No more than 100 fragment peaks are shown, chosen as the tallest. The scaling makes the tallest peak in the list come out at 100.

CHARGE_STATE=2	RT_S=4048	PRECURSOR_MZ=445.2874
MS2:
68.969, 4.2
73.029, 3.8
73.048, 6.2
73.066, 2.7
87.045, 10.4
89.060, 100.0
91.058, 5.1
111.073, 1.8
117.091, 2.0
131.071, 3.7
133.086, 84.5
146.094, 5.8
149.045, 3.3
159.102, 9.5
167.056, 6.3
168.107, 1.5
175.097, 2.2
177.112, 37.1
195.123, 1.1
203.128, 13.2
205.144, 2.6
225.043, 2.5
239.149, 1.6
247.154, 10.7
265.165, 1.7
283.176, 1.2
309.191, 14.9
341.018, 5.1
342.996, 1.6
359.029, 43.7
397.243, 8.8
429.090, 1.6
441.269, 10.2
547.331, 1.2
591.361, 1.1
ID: unknown
Measured neutral mass: 888.560 Da

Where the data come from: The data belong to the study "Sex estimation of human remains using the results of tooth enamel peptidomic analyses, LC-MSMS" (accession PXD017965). The sample analysed here came from Homo sapiens. Sample conditions: material: tooth enamel (archaeological remains). A protease was not used on the sample before the peptides were measured. The experiment used Q Exactive as its mass spectrometer.